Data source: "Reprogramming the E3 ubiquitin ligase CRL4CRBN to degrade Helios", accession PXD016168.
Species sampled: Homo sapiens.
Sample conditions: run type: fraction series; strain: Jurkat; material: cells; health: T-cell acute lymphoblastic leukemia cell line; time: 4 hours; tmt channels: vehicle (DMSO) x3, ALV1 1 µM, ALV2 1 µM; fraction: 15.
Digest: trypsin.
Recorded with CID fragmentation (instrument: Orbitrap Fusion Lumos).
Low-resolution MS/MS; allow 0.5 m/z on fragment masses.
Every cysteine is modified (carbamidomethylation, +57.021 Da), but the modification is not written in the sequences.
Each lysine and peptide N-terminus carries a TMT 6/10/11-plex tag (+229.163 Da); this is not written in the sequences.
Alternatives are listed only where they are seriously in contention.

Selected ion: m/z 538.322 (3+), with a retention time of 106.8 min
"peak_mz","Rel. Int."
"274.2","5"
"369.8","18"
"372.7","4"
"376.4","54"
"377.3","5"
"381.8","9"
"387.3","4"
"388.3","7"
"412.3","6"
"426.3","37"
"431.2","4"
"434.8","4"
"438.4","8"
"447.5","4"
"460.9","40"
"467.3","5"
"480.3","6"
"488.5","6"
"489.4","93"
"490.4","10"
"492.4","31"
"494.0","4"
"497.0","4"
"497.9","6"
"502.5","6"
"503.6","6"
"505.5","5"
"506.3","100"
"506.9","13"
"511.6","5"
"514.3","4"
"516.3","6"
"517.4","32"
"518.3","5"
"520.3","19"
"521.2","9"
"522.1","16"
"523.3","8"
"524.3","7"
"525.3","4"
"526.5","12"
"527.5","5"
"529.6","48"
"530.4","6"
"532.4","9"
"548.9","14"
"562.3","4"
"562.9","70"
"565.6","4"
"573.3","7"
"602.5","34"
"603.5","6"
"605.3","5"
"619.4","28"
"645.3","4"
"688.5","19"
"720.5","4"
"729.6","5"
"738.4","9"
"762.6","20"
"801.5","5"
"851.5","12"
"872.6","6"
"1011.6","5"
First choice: LHEELCILK
ID confidence: 0.99
Mods: only the fixed ones
Calculated mass: 1611.9424 Da
Measured neutral mass: 1611.944 Da
Annotation: b4++ (369.8); y1 (376.4); y1 13C (377.3); y4++ (381.8); b5++ (426.3); y5++ (438.4); b2 (480.3); y2 (489.4); y2 13C (490.4); b6++ (506.3); parent-H2O+++ (532.4); b7++ (562.9); y3 (602.5); y3 13C (603.5); b8++ (619.4); b4 (738.4); y4 (762.6); b5 (851.5); b6 (1011.6)